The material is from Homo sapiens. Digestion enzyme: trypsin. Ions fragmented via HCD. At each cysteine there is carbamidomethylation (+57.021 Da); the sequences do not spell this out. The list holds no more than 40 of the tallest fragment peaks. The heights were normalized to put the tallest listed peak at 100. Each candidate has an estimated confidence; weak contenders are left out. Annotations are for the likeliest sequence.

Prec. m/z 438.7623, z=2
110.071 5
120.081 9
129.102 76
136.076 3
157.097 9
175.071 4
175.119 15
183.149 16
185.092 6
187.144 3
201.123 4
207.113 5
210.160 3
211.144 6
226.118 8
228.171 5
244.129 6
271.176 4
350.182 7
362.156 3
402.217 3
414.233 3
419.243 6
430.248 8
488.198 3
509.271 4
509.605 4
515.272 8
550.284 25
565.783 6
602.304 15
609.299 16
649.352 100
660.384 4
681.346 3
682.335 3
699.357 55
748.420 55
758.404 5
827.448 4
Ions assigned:
175.119 y1
210.160 b2-H2O
211.144 b2-NH3
228.171 b2
271.176 y2-NH3
362.156 internal-VMM
402.217 y3-NH3
419.243 y3
430.248 prec-NH3^2
550.284 y4
649.352 y5
748.420 y6
Assignment: KVVMMIR - firm, 99%
Mods: none | Elemental formula: C38H73N11O8S2 | Monoisotopic mass: 875.5085 Da | Mass error: +1.8 ppm | Bonds covered: 5 of 6 | Species: Homo sapiens | Precursor neutral mass: 875.510 Da | Order not shown by the fragments: M5-I6
Further peaks fit a co-eluting peptide: PSSTDKPSGPWR (3+, m/z 438.89): b2 185.092, b5 488.198, y4 515.272, y5 602.304, y6 699.357, y7 827.448